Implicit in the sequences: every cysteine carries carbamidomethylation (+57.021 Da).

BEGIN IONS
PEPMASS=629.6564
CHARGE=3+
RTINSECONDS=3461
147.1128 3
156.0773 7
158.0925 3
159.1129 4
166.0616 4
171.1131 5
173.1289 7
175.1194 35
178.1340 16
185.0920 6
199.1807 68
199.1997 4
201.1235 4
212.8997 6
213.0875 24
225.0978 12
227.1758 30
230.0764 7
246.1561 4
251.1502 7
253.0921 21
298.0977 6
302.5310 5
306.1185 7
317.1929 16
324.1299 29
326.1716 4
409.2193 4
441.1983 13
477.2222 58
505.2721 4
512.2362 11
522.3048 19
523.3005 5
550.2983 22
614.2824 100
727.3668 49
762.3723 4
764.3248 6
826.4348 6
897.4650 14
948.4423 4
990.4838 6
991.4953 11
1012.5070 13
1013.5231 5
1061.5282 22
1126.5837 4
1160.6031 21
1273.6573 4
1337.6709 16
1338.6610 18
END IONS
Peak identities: 158.0925 -> y1-NH3+, 171.1131 -> internal AV, 175.1194 -> y1+, 185.0920 -> internal PD-CO, 199.1807 -> a2+, 213.0875 -> internal PD, 225.0978 -> internal DH-CO, 227.1758 -> b2+, 246.1561 -> y2+, 251.1502 -> internal IH, 253.0921 -> internal DH, 298.0977 -> internal HC, 317.1929 -> y3+, 324.1299 -> internal ADH, 326.1716 -> internal PDI, 441.1983 -> internal PDID, 477.2222 -> y4+, 512.2362 -> internal PDIDA, 522.3048 -> a5+, 550.2983 -> b5+, 614.2824 -> y5+, 727.3668 -> y6+, 762.3723 -> b7+, 826.4348 -> y7+, 897.4650 -> y8+, 990.4838 -> b9+, 1012.5070 -> y9+, 1061.5282 -> b10+, 1160.6031 -> b11+, 1273.6573 -> b12+, 1337.6709 -> y12+
Proposed sequence: LLADHPDIDAVIHCAAR
Estimated confidence: very strong, 99%
Monoisotopic mass: 1885.9469 Da; Precursor mass error: +0.3 ppm; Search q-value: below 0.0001; Order taken from the database: A3-H5, P6-D7

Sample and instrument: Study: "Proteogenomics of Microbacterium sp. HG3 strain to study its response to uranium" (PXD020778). The sample was prepared from Microbacterium sp. The digesting enzyme was trypsin. MS used: Q Exactive HF.